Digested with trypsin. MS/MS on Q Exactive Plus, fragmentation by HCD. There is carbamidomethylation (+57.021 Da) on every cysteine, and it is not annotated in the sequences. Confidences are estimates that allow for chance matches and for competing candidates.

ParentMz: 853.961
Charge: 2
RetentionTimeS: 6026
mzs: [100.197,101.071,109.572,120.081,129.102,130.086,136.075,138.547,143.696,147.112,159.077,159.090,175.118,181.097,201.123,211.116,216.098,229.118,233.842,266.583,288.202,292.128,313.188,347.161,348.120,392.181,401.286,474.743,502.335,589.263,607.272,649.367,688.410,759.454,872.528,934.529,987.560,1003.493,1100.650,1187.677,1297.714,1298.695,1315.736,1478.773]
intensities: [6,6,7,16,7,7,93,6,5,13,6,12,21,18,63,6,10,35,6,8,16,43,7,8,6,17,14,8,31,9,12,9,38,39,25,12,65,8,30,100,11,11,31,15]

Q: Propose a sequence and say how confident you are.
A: DIYQSLDLAWTLLR, probability 99%

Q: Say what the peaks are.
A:
- immonium Q, 101.071
- immonium Y, 136.075
- immonium W, 159.090
- y1, 175.118
- a2, 201.123
- int. QS, 216.098
- b2, 229.118
- y2, 288.202
- int. YQ, 292.128
- b3, 392.181
- y3, 401.286
- y4, 502.335
- b5-H2O, 589.263
- b5, 607.272
- y11-H2O²⁺, 649.367
- y5, 688.410
- y6, 759.454
- y7, 872.528
- y8, 987.560
- y9, 1100.650
- y10, 1187.677
- y11-H2O, 1297.714
- y11-NH3, 1298.695
- y11, 1315.736

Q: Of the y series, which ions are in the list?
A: y1, y2, y3, y4, y5, y6, y7, y8, y9, y10 and y11.